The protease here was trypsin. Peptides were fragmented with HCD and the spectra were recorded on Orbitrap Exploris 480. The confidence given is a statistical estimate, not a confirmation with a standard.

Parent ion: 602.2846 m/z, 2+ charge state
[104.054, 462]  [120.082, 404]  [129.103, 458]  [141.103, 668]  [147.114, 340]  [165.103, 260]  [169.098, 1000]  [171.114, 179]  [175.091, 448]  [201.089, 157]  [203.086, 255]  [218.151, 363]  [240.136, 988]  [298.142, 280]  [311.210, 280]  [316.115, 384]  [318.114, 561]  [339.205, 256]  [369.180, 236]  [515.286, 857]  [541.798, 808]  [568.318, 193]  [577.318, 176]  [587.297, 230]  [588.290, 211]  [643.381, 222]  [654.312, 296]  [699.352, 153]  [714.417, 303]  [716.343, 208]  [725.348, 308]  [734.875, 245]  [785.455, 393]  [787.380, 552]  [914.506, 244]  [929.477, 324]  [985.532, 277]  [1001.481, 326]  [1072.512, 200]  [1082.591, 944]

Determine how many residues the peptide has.
It has 11 residues.

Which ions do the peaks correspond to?
  147.114 y(1)
  218.151 y(2)
  587.297 y(5)
  716.343 y(6)
  787.380 y(7)
  1001.481 y(9)
  1072.512 y(10)
  203.086 b(2)
  318.114 b(3)
  129.103 y(1)-H2O
  175.091 a(2)
  104.054 Imm-M

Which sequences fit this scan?
1. MADVAEHMTAK (99%)

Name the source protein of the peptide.
Uncharacterized protein (C3Y92_14270, A0A4P6HMP6, Solidesulfovibrio carbinolicus), residues 80 to 90.

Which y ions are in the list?
y1, y2, y5, y6, y7, y9 and y10.

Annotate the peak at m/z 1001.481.
m/z 1001.481 is labelled y(9), which refers to the last 9 residues (DVAEHMTAK), charge 1+.